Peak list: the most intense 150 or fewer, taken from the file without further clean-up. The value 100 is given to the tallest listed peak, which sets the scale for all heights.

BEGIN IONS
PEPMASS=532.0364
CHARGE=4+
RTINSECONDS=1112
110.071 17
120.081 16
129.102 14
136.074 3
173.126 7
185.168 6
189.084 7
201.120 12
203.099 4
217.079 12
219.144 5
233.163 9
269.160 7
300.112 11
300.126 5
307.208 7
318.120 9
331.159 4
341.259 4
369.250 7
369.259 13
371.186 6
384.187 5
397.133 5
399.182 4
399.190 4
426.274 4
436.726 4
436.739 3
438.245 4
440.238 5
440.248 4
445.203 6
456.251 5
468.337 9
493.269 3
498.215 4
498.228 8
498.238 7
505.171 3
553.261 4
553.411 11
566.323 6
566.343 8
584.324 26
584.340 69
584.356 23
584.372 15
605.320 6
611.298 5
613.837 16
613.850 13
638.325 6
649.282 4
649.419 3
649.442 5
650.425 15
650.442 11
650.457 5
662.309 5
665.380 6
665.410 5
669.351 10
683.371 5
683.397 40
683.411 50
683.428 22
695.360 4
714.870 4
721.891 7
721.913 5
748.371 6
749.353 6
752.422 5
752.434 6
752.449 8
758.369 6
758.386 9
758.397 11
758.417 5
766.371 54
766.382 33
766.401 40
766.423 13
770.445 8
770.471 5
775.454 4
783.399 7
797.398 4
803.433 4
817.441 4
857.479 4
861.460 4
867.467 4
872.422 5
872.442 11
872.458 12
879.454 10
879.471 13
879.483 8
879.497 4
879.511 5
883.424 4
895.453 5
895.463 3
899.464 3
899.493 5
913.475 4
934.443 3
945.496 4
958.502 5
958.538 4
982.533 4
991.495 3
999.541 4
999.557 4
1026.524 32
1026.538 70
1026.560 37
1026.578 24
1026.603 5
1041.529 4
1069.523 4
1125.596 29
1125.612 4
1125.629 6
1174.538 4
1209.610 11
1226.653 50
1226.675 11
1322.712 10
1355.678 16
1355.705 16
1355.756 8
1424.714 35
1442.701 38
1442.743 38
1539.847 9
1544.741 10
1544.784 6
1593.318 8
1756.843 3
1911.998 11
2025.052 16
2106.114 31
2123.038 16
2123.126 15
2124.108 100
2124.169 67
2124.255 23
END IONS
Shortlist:
1) KPVTTGVSETVFLPREDHL (confidence 0.99)
Chemical formula: C95H153N25O30
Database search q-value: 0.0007
Protein's organism: Homo sapiens
Stretches of unproven order: K1-T4, T5-G6, R15-E16, H18-L19
Peak identities: 269.16 (y2) | 384.19 (y3) | 669.35 (y5) | 766.38 (y6) | 879.47 (y7) | 440.24 (y7++) | 1026.54 (y8) | 1125.60 (y9) | 1226.65 (y10) | 613.84 (y10++) | 1355.71 (y11) | 1442.74 (y12) | 721.89 (y12++) | 426.27 (b4) | 584.34 (b6) | 683.41 (b7) | 770.45 (b8) | 899.49 (b9) | 748.37 (y6-H2O) | 749.35 (y6-NH3) | 861.46 (y7-H2O) | 1209.61 (y10-NH3) | 605.32 (y10-NH3++) | 1424.71 (y12-H2O) | 307.21 (b3-H2O) | 566.32 (b6-H2O) | 665.38 (b7-H2O) | 752.43 (b8-H2O) | 982.53 (b10-H2O) | 456.25 (int PVTTG) | 498.23 (int PRED) | 110.07 (imm. H) | 120.08 (imm. F)

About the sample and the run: The sample was taken from Homo sapiens. HLA-DQ affinity purification with SPVL3 antibody from cell pellets, acid elution, offline C18 RP-HPLC fractionation at pH 2 (2-min fractions), with iRT peptides added; nanoLC C18 gradient, TripleTOF 5600, positive mode IDA with CID. Recorded for this sample: run type: fraction series; strain: IHW09060; material: HLA-homozygous B lymphoblastoid cells; medium: RPMI with 15% fetal bovine serum and sodium pyruvate; extract: HLA-DQ-bound peptides (SPVL3 antibody affinity eluate); fraction: RP-HPLC fraction 22. The experiment did not involve protease digestion of the sample. Spectra were acquired on TripleTOF 5600.